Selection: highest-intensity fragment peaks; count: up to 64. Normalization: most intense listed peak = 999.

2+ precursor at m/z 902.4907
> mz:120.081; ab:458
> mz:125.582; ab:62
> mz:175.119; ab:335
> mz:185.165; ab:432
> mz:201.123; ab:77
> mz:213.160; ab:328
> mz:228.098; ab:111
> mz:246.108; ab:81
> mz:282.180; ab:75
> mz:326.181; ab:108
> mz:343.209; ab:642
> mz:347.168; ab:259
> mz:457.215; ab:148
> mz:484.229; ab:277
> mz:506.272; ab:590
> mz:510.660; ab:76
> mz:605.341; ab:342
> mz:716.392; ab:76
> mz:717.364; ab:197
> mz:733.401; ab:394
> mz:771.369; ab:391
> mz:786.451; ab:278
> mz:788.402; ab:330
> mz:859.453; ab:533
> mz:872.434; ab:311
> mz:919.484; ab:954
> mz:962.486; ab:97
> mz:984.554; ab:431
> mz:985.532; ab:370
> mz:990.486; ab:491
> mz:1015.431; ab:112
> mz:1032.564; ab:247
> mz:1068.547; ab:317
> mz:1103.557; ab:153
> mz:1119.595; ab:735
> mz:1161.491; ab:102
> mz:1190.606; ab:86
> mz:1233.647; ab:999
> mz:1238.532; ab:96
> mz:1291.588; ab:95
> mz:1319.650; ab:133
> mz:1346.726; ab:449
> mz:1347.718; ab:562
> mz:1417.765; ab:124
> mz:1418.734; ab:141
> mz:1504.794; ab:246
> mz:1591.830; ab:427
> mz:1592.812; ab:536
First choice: VLSSALNSLWQVYPAR
Posterior probability: 99%
Chemical formula: C83H130N22O23
Mass error: -0.6 ppm
Intensity explained: 56%
Bonds covered: 13 of 15
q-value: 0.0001
Neutral mass: 1802.967 Da
Order taken from the database: V1-L2, P14-A15
Peak identities:
> mz:120.081; ab:458; ann:n/a
> mz:125.582; ab:62; ann:n/a
> mz:175.119; ab:335; ann:y1
> mz:185.165; ab:432; ann:a2
> mz:201.123; ab:77; ann:internal LS
> mz:213.160; ab:328; ann:b2
> mz:228.098; ab:111; ann:internal SSA-H2O
> mz:246.108; ab:81; ann:internal SSA
> mz:282.180; ab:75; ann:b3-H2O
> mz:326.181; ab:108; ann:y3-NH3
> mz:343.209; ab:642; ann:y3
> mz:347.168; ab:259; ann:n/a
> mz:457.215; ab:148; ann:n/a
> mz:484.229; ab:277; ann:n/a
> mz:506.272; ab:590; ann:y4
> mz:510.660; ab:76; ann:n/a
> mz:605.341; ab:342; ann:y5
> mz:716.392; ab:76; ann:n/a
> mz:717.364; ab:197; ann:n/a
> mz:733.401; ab:394; ann:y6
> mz:771.369; ab:391; ann:n/a
> mz:786.451; ab:278; ann:n/a
> mz:788.402; ab:330; ann:n/a
> mz:859.453; ab:533; ann:n/a
> mz:872.434; ab:311; ann:n/a
> mz:919.484; ab:954; ann:y7
> mz:962.486; ab:97; ann:n/a
> mz:984.554; ab:431; ann:n/a
> mz:985.532; ab:370; ann:n/a
> mz:990.486; ab:491; ann:n/a
> mz:1015.431; ab:112; ann:n/a
> mz:1032.564; ab:247; ann:y8
> mz:1068.547; ab:317; ann:n/a
> mz:1103.557; ab:153; ann:n/a
> mz:1119.595; ab:735; ann:y9
> mz:1161.491; ab:102; ann:n/a
> mz:1190.606; ab:86; ann:n/a
> mz:1233.647; ab:999; ann:y10
> mz:1238.532; ab:96; ann:n/a
> mz:1291.588; ab:95; ann:n/a
> mz:1319.650; ab:133; ann:n/a
> mz:1346.726; ab:449; ann:y11
> mz:1347.718; ab:562; ann:y11 isotope
> mz:1417.765; ab:124; ann:y12
> mz:1418.734; ab:141; ann:n/a
> mz:1504.794; ab:246; ann:y13
> mz:1591.830; ab:427; ann:y14
> mz:1592.812; ab:536; ann:n/a

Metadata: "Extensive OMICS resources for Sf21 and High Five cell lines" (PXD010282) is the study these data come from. The study's record names Spodoptera frugiperda and Trichoplusia ni. Conditions of this sample: strain: High Five; material: cells; extract: tryptic peptides, high pH reversed-phase prefractionated; method: MaxQuant Andromeda peak list, HCD FTMS. Proteins were subjected to digestion with trypsin. Fragments with a clear isotope pattern were recalculated as singly charged ions.